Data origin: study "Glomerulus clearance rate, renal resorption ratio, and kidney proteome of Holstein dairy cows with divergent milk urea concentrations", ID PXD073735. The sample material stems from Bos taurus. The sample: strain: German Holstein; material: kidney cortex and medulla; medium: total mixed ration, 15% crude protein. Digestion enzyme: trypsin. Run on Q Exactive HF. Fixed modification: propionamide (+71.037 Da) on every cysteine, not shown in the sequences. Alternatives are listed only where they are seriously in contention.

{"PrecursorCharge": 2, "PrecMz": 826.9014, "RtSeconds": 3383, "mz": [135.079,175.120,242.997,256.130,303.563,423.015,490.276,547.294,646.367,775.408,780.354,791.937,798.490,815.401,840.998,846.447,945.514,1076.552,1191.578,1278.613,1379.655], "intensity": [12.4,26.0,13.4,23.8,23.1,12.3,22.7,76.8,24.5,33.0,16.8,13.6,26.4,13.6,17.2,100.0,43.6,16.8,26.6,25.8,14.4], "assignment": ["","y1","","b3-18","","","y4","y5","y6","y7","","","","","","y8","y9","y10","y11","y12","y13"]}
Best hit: ATTTSDMVAEVGPAFR [very high]
Modified residues: none
Molecular formula: C70H113N19O25S
Explained intensity: 74%
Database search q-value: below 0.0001
Protein: ATP-dependent (S)-NAD(P)H-hydrate dehydratase (NAXD, E1BNQ4)
Protein positions: 309-324